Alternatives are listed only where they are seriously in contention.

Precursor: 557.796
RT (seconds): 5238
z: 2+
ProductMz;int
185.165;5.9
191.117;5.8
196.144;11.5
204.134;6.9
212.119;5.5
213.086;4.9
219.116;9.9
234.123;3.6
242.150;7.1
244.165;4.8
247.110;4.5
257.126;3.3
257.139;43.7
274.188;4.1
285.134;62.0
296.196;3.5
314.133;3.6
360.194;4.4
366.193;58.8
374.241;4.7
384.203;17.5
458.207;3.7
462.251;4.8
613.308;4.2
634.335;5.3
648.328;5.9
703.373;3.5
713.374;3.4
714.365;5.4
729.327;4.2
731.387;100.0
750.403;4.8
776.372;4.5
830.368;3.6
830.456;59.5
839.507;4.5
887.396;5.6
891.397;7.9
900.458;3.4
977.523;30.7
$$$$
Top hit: HFVPATGMVR [firm, 99%]
PTMs: none
Calculated mass: 1113.5753 Da
Share of listed intensity explained: 63%
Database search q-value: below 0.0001
Species: Chlorobaculum tepidum
Observed mass: 1113.577 Da
Residues the ladder does not order: A5-T6, G7-M8, V9-R10
Ions assigned:
731.387	y7
285.134	b2
830.456	y8
257.139	a2
977.523	y9
384.203	b3
714.365	y7-NH3
634.335	y6
462.251	y4
274.188	y2
458.207	int(PATGM)
713.374	y7-H2O

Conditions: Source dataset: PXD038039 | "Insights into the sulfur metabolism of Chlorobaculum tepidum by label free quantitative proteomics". The sample was prepared from Chlorobaculum tepidum TLS. Conditions of this sample: material: whole cell lysate; time: 20 hours post incubation. Protease used: trypsin. Fragmentation | HCD.